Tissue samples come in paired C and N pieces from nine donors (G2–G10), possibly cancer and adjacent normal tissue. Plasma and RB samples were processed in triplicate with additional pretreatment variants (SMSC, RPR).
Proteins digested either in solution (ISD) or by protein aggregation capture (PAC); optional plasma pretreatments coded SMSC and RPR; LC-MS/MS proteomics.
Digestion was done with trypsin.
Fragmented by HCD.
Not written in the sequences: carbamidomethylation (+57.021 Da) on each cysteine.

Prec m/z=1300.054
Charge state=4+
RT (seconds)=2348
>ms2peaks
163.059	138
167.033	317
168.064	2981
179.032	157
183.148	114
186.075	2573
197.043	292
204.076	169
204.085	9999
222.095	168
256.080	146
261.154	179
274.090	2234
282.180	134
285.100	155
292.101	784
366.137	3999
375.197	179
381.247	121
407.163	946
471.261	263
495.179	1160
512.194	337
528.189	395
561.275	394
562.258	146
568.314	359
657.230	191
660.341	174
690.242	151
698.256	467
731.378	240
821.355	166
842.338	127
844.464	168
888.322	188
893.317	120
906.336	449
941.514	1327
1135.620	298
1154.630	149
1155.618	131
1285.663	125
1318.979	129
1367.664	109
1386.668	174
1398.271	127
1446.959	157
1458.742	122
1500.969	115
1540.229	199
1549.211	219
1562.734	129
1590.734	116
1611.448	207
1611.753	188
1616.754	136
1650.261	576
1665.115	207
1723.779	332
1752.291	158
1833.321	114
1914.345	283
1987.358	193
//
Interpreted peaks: none made
Peptide matches: not identified